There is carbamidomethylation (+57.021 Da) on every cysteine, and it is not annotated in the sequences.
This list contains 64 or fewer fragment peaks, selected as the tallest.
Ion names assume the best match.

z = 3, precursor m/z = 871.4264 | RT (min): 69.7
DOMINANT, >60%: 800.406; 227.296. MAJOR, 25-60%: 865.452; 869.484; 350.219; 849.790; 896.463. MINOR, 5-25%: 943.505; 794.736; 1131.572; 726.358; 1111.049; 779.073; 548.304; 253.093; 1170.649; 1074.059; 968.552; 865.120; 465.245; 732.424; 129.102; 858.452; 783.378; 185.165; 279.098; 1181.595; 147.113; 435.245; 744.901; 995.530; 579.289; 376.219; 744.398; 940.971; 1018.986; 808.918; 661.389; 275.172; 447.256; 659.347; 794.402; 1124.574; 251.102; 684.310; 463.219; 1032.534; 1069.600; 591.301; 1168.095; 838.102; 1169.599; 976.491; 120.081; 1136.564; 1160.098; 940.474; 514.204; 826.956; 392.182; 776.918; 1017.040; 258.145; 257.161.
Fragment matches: 129.102 (y1-H2O+); 147.113 (y1+); 251.102 (a2+); 279.098 (b2+); 392.182 (b3+); 463.219 (b4+); 1018.986 (y18++); 1111.049 (y20++); 1136.564 (y11+)
Match: DYIALNEDLRSWTAADM(+15.99)AAQITK
ID confidence: 90%
Not ruled out: nothing close
Monoisotopic mass: 2611.2588 Da
Share of listed intensity explained: 10%
Probably co-isolated: VIHDNFGIVEGLM(+15.99)TTVHAITATQK [z=3] - 275.172 (y2+); 350.219 (b3+); 376.219 (y3+); 447.256 (y4+); 465.245 (b4+); 548.304 (y5+); 579.289 (b5+); 661.389 (y6+); 726.358 (b6+); 732.424 (y7+); 783.378 (b7+); 869.484 (y8+); 896.463 (b8+); 968.552 (y9+); 995.530 (b9+); 1069.600 (y10+); 1124.574 (b10+); 1170.649 (y11+); 1181.595 (b11+)

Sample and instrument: The biological source of the sample is Homo sapiens. Proteolytic enzyme: trypsin. Tandem mass spectra were obtained on Orbitrap Exploris 480 by means of HCD fragmentation.